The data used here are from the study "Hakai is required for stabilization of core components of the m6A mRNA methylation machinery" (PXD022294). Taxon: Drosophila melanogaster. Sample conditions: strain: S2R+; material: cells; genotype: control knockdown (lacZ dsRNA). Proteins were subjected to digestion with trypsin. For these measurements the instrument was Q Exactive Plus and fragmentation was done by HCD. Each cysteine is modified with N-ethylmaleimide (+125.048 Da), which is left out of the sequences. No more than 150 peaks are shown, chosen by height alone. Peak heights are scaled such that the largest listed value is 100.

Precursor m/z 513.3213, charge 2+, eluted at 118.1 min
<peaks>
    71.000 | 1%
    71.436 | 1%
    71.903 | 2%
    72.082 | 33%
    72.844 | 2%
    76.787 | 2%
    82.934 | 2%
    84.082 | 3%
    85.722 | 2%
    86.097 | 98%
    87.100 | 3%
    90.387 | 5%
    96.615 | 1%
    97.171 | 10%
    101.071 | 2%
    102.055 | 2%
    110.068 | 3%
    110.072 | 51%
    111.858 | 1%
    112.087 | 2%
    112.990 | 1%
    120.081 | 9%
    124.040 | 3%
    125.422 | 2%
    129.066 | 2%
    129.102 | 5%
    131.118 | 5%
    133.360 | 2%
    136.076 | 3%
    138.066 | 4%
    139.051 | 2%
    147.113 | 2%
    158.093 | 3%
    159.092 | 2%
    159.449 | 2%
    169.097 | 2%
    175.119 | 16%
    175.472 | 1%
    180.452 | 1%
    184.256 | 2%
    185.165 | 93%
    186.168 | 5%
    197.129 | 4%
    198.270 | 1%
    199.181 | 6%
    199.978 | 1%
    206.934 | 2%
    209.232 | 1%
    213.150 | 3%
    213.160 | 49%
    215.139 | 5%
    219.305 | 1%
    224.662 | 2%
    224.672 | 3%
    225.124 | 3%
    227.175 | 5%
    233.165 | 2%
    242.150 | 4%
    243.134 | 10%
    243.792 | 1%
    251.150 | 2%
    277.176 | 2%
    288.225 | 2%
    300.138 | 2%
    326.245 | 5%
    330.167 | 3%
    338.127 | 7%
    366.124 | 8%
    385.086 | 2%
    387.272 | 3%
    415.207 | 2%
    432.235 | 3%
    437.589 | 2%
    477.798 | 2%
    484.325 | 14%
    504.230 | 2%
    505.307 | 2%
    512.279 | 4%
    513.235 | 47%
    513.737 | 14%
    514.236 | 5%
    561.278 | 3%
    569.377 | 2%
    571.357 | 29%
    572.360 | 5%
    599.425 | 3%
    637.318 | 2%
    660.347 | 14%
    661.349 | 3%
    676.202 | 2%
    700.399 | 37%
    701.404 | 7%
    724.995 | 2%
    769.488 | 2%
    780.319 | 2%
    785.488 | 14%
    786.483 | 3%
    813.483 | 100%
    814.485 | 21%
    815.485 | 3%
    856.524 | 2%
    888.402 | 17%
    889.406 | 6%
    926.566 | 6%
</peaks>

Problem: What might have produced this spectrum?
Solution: VILESPIVR
Certainty: secure, 99%
Competing matches: n/a

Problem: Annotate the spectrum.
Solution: 72.082 immonium V; 86.097 immonium L/I; 87.100 immonium L/I iso1; 102.055 immonium E; 112.087 immonium R-NH3; 158.093 y1-NH3+; 175.119 y1+; 185.165 a2+; 186.168 a2+ iso1; 199.181 internal IL-CO; 213.160 b2+; 215.139 internal LE-CO; 225.124 internal LE-H2O; 227.175 internal IL; 243.134 internal LE; 277.176 y5-H2O++; 326.245 b3+; 330.167 internal LES; 387.272 y3+; 484.325 y4+; 571.357 y5+; 572.360 y5+ iso1; 700.399 y6+; 701.404 y6+ iso1; 813.483 y7+; 814.485 y7+ iso1; 815.485 y7+ iso2; 926.566 y8+

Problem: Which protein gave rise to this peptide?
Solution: Coatomer subunit gamma (gammaCOP, Q8I0G5), residues 489 to 497 (other genes whose proteins hold it: 1).

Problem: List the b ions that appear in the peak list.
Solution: b2 and b3.

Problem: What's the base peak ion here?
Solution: For m/z 813.483, the assignment is y7+: the last 7 residues (LESPIVR), charge 1+.